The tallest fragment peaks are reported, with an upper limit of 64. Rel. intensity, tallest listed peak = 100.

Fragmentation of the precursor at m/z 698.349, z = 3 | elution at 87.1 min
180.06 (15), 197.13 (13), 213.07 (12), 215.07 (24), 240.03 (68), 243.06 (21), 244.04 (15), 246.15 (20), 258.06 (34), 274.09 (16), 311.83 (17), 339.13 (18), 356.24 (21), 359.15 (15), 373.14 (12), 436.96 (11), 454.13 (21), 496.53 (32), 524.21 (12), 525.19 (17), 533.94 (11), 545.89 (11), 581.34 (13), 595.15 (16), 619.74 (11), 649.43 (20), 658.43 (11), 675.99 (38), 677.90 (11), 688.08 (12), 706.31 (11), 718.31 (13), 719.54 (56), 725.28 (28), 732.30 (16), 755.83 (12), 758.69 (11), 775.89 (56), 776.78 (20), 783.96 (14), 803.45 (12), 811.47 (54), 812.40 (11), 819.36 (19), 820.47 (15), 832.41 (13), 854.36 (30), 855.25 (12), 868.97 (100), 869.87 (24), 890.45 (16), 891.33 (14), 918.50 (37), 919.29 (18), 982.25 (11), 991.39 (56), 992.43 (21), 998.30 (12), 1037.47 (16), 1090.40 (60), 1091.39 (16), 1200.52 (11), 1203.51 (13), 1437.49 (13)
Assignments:
725.28: y6+
854.36: y7+
991.39: y8+
496.53: y8++
1090.40: y9+
545.89: y9++
1203.51: y10+
675.99: y11++
719.54: y12++
775.89: y13++
811.47: y14++
868.97: y15++
918.50: y16++
258.06: b2+
890.45: b8+
240.03: b2-H2O+
339.13: b3-H2O+
454.13: b4-H2O+
525.19: b5-H2O+
855.25: y7+ isotope
992.43: y8+ isotope
1091.39: y9+ isotope
Proposed peptide: EQVDALSFIVHETTAYNR [high, 99%]
PTMs: none
Bond coverage: 11 of 17
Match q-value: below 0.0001
Organism: Filifactor alocis
Precursor neutral mass: 2092.025 Da

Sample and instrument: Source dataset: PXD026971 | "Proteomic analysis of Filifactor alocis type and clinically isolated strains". Taxonomy: Filifactor alocis. The study compares the whole proteomes of a Filifactor alocis reference strain and nine clinical oral isolates by label-free quantification, in triplicate cultures per strain. Strains carrying the RTX toxin gene ftxA are compared with strains lacking it. Recorded for this sample: material: cells; medium: fastidious anaerobe agar; time: 3 days; extract: tryptic digest (PreOmics iST). The protease used was trypsin. Run on Orbitrap Fusion, fragmented with HCD. Fragments were measured at unit resolution, so match them within 0.5 m/z.